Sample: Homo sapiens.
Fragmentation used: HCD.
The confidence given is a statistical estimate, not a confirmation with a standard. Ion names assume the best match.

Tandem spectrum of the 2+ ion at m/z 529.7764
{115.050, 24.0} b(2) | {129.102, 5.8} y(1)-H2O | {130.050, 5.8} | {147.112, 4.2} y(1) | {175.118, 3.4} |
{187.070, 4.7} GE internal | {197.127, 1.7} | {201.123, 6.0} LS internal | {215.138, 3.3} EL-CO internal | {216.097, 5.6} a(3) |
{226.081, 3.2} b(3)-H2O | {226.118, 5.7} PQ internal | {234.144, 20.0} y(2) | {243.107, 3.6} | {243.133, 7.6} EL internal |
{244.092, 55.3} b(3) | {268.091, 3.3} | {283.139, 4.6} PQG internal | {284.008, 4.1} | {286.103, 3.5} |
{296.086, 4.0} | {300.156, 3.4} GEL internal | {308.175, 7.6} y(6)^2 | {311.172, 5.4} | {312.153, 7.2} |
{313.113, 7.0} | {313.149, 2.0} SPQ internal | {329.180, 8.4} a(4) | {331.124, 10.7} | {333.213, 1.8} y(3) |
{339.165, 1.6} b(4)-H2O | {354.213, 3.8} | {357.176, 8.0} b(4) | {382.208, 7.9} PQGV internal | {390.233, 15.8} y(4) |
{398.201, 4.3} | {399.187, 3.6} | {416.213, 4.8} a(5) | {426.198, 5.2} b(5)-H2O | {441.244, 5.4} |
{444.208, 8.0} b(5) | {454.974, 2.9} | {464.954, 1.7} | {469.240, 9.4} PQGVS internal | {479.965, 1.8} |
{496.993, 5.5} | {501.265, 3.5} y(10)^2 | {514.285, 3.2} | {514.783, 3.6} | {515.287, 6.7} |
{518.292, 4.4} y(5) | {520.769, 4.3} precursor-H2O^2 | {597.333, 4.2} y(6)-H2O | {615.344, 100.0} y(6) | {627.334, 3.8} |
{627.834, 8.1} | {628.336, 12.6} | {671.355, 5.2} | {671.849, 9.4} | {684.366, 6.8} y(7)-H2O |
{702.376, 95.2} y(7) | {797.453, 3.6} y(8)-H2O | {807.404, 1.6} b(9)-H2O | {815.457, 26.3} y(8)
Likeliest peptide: GGELSPQGVSK, secure, 99%
Modifications: none
Species: Homo sapiens